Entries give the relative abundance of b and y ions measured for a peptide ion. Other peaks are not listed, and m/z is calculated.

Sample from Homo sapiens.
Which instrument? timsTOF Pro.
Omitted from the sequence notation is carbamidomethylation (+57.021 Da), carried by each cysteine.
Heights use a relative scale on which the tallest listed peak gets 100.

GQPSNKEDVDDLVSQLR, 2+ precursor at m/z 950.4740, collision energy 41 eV
1416.73	48 [y12]
1397.65	42 [b13]
1288.64	86 [y11]
1159.60	59 [y10]
1070.47	51 [b10]
1044.57	100 [y9]
955.45	43 [b9]
945.50	42 [y8]
830.47	53 [y7]
741.35	23 [b7]
715.45	91 [y6]
602.36	60 [y5]
503.29	65 [y4]
484.22	36 [b5]
370.17	63 [b4]

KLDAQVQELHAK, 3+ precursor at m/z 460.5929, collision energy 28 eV
824.46	100 [y7]
725.39	51 [y6]
655.38	24 [b6]
597.34	65 [y5]
556.31	87 [b5]
512.28	65 [y9++]
468.29	40 [y4]
428.25	97 [b4]
363.20	52 [y6++]
357.21	71 [b3]
355.21	66 [y3]

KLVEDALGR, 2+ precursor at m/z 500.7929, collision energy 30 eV
872.48	28 [y8]
759.40	100 [y7]
660.33	24 [y6]
585.32	23 [b5]
531.29	30 [y5]
470.30	38 [b4]
416.26	16 [y4]
345.22	37 [y3]

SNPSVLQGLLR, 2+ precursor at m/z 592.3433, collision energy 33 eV
982.60	32 [y9]
885.55	77 [y8]
798.52	88 [y7]
726.38	4 [b7]
699.45	100 [y6]
598.32	33 [b6]
586.37	44 [y5]
458.31	38 [y4]
401.29	58 [y3]

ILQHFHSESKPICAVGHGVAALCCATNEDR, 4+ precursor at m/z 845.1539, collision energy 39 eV
1436.63	6 [y13]
1379.60	40 [y12]
1304.67	33 [b11]
1301.59	37 [y24++]
1280.54	61 [y11]
1258.08	48 [y23++]
1209.50	30 [y10]
1138.46	100 [y9]
1085.99	47 [y20++]
1079.53	29 [b9]
1025.38	49 [y8]
1000.00	45 [b18++]
992.49	37 [b8]
980.92	47 [y18++]
865.35	44 [y7]
863.45	23 [b7]
789.40	69 [b13++]
776.42	56 [b6]
718.82	39 [y13++]
705.32	64 [y6]
652.84	90 [b11++]
634.28	39 [y5]
604.31	59 [b10++]
569.73	77 [y9++]
540.27	87 [b9++]
533.23	65 [y4]

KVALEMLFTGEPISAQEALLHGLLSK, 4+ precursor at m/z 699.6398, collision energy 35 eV
1479.85	7 [y14]
1366.77	48 [y13]
1279.74	29 [y12]
1219.64	15 [b11]
1208.70	37 [y11]
1192.63	28 [y22++]
1090.60	38 [b10]
1080.64	28 [y10]
1062.59	38 [y20++]
1033.58	42 [b9]
951.60	59 [y9]
932.53	55 [b8]
932.51	73 [y18++]
881.99	15 [y17++]
880.56	30 [y8]
853.48	34 [y16++]
794.43	82 [b15++]
788.96	47 [y15++]
785.46	37 [b7]
767.48	48 [y7]
740.43	42 [y14++]
683.89	62 [y13++]
672.37	48 [b6]
654.39	47 [y6]
604.85	28 [y11++]
541.33	100 [b5]
517.33	36 [y5]
476.30	28 [y9++]
412.29	34 [b4]
347.23	16 [y3]

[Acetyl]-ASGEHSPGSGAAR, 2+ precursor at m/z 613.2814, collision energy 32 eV
1112.51	15 [y12]
1025.48	9 [y11]
968.45	16 [y10]
909.37	25 [b10]
839.41	24 [y9]
765.32	13 [b8]
702.35	100 [y8]
615.32	87 [y7]
611.24	13 [b6]
524.21	47 [b5]
518.27	39 [y6]
461.25	26 [y5]
387.15	26 [b4]
374.21	30 [y4]

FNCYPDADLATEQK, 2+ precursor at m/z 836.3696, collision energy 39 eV
1250.59	23 [y11]
1087.53	87 [y10]
990.47	56 [y9]
804.41	46 [y7]
585.21	65 [b4]
576.30	42 [y5]
505.26	56 [y4]
422.15	71 [b3]
262.12	100 [b2]

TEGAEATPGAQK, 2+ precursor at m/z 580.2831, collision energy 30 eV
1058.51	23 [y11]
929.47	100 [y10]
872.45	33 [y9]
801.41	51 [y8]
757.34	4 [b8]
672.37	35 [y7]
660.28	28 [b7]
601.33	90 [y6]
500.28	69 [y5]
488.20	11 [b5]
403.23	48 [y4]
359.16	48 [b4]
346.21	37 [y3]
288.12	53 [b3]
275.17	36 [y2]

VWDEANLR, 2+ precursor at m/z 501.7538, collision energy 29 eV
903.43	100 [y7]
717.35	52 [y6]
602.33	41 [y5]
473.28	49 [y4]
402.25	47 [y3]
288.20	6 [y2]
286.15	51 [b2]